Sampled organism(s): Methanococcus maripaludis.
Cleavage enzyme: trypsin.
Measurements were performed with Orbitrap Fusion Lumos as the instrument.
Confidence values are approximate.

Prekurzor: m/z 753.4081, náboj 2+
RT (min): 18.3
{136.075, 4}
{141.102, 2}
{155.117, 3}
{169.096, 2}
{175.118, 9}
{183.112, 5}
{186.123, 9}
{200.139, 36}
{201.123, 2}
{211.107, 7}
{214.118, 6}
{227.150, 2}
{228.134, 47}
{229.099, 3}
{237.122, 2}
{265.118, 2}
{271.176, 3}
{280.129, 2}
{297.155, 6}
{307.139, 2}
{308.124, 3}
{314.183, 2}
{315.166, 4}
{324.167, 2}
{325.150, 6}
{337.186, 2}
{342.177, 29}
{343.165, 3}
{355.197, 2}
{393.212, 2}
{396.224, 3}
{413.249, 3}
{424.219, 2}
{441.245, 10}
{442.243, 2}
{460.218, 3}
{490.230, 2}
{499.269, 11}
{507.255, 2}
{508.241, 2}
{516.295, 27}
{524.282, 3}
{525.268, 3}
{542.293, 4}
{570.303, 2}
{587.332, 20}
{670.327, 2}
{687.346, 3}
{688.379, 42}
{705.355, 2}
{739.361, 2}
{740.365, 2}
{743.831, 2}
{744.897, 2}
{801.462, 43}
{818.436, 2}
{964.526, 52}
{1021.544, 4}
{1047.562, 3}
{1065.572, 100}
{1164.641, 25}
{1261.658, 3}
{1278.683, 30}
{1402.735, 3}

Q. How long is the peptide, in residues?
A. Residue count: 13.

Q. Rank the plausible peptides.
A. NLNVTYLTAPMIR
Certainty: secure

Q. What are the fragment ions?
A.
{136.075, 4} immonium Y
{141.102, 2} int AP-CO
{155.117, 3} n/a
{169.096, 2} int AP
{175.118, 9} y1
{183.112, 5} int VT-H2O
{186.123, 9} int NV-CO
{200.139, 36} a2
{201.123, 2} int VT
{211.107, 7} b2-NH3
{214.118, 6} int NV
{227.150, 2} n/a
{228.134, 47} b2
{229.099, 3} int PM
{237.122, 2} int TY-CO
{265.118, 2} int TY
{271.176, 3} y2-NH3
{280.129, 2} n/a
{297.155, 6} int NVT-H2O
{307.139, 2} n/a
{308.124, 3} n/a
{314.183, 2} a3
{315.166, 4} int NVT
{324.167, 2} b3-H2O
{325.150, 6} b3-NH3
{337.186, 2} n/a
{342.177, 29} b3
{343.165, 3} n/a
{355.197, 2} n/a
{393.212, 2} n/a
{396.224, 3} n/a
{413.249, 3} a4
{424.219, 2} b4-NH3
{441.245, 10} b4
{442.243, 2} n/a
{460.218, 3} n/a
{490.230, 2} n/a
{499.269, 11} y4-NH3
{507.255, 2} n/a
{508.241, 2} n/a
{516.295, 27} y4
{524.282, 3} b5-H2O
{525.268, 3} b5-NH3
{542.293, 4} b5
{570.303, 2} y5-NH3
{587.332, 20} y5
{670.327, 2} n/a
{687.346, 3} b6-H2O
{688.379, 42} y6
{705.355, 2} b6
{739.361, 2} n/a
{740.365, 2} n/a
{743.831, 2} n/a
{744.897, 2} precursor-NH3 2+
{801.462, 43} y7
{818.436, 2} b7
{964.526, 52} y8
{1021.544, 4} n/a
{1047.562, 3} y9-H2O
{1065.572, 100} y9
{1164.641, 25} y10
{1261.658, 3} y11-NH3
{1278.683, 30} y11
{1402.735, 3} n/a

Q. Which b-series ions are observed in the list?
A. b2, b3, b4, b5, b6 and b7.